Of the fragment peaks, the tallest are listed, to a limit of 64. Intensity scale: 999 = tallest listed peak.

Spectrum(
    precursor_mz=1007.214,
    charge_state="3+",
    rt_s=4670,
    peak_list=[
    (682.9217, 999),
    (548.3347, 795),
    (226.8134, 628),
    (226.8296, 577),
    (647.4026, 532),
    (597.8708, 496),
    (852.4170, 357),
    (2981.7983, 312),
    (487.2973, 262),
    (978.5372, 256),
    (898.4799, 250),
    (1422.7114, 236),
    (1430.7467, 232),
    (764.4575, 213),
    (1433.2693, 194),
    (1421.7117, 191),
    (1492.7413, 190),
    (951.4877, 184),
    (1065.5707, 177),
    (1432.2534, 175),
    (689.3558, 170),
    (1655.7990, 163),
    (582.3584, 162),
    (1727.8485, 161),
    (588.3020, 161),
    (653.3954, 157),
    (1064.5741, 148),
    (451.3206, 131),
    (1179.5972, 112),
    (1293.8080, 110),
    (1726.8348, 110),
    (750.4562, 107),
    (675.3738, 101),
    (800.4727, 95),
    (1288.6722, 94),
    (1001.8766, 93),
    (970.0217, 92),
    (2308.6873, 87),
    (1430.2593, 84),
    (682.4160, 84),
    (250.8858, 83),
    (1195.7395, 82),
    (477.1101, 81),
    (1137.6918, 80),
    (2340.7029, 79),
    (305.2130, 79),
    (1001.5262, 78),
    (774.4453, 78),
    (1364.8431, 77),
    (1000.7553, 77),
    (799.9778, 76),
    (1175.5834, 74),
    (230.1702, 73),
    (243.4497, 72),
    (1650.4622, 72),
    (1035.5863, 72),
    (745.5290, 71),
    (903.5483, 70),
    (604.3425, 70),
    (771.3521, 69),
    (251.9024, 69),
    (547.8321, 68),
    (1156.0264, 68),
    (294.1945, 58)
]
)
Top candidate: [TMTpro]-SK[TMTpro]GVDVVAYANQDLVYSDLAAGR
Estimated probability: 99%
Alternatives: none found
Intensity explained: 55%
Bonds covered: 12 of 22
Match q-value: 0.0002
Stretches of unproven order: S1-D5, N11-Q12, S17-D18, L19-R23
Annotation:
m/z 487.30: y5
m/z 689.36: y7
m/z 852.42: y8
m/z 951.49: y9
m/z 1064.57: y10
m/z 1179.60: y11
m/z 1421.71: y13
m/z 1492.74: y14
m/z 1655.80: y15
m/z 1726.83: y16
m/z 548.33: b5^2
m/z 597.87: b6^2
m/z 1293.81: b7
m/z 647.40: b7^2
m/z 1364.84: b8
m/z 682.92: b8^2
m/z 764.46: b9^2
m/z 799.98: b10^2
m/z 978.54: b13^2
m/z 970.02: b13-17^2
m/z 305.21: intact tag
m/z 800.47: b10^2 13C
m/z 1065.57: y10 13C
m/z 1422.71: y13 13C
m/z 1727.85: y16 13C

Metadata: Proteins were subjected to digestion with trypsin. The data come from Orbitrap Fusion Lumos.